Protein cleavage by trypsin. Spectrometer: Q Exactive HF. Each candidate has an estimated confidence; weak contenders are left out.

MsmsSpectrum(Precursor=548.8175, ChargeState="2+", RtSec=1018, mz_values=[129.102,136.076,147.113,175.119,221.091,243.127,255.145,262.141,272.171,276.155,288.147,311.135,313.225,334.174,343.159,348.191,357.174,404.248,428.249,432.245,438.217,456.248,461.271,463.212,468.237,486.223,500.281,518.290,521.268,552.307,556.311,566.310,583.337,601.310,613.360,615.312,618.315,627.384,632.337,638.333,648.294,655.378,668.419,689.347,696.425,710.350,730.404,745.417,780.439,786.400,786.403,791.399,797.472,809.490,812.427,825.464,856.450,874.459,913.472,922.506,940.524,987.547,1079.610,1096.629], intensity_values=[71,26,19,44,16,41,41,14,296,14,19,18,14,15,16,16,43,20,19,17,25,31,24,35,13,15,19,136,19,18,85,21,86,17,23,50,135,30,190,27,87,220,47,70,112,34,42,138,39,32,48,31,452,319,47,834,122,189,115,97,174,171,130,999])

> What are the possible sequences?
RMPVVIEPR (99%)

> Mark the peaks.
175.12 is y1 | 255.15 is y2-NH3 | 272.17 is y2 | 288.15 is b2 | 566.31 is b5-NH3 | 583.34 is b5 | 613.36 is y5 | 696.43 is b6 | 797.47 is a7 | 809.49 is y7 | 825.46 is b7 | 922.51 is b8 | 940.52 is y8 | 1096.63 is parent

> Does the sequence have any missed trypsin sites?
1, located after R1.

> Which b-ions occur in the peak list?
b2, b5, b6, b7 and b8.

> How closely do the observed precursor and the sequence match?
By calculation the m/z is 548.8184, which means an error of -1.7 ppm.

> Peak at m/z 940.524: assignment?
For m/z 940.524, the assignment is y8: the last 8 residues (MPVVIEPR), charge 1+.